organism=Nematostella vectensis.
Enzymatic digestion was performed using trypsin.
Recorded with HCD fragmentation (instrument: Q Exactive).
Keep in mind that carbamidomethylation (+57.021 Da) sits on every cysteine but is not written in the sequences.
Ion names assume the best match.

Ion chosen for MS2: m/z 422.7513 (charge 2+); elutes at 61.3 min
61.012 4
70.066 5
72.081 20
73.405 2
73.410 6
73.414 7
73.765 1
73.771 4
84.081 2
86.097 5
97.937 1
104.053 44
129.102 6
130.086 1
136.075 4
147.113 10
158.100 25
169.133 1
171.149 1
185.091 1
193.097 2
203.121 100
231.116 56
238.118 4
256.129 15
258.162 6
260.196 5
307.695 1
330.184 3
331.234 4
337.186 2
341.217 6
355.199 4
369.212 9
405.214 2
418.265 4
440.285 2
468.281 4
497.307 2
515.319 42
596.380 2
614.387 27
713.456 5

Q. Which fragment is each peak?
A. 147.11 [y1] | 260.20 [y2] | 331.23 [y3] | 418.27 [y4] | 515.32 [y5] | 258.16 [y5++] | 614.39 [y6] | 307.70 [y6++] | 713.46 [y7] | 231.12 [b2] | 330.18 [b3] | 129.10 [y1-H2O] | 130.09 [y1-NH3] | 497.31 [y5-H2O] | 596.38 [y6-H2O] | 203.12 [a2] | 185.09 [PS internal] | 238.12 [PSA-H2O internal] | 256.13 [PSA internal] | 355.20 [VPSA internal] | 369.21 [PSAL internal] | 70.07 [imm P] | 72.08 [imm V] | 84.08 [imm K-NH3] | 86.10 [imm L/I] | 104.05 [imm M]

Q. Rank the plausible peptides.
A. MVVPSALK (0.99)

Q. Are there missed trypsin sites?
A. None.

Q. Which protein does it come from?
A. Large ribosomal subunit protein uL13 (NEMVEDRAFT_v1g188032, A7SBZ8), residues 118 to 125.

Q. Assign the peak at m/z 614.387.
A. What appears at m/z 614.387 is y6, namely the last 6 residues (VPSALK), charge 1+.

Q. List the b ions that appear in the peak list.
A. b2 and b3.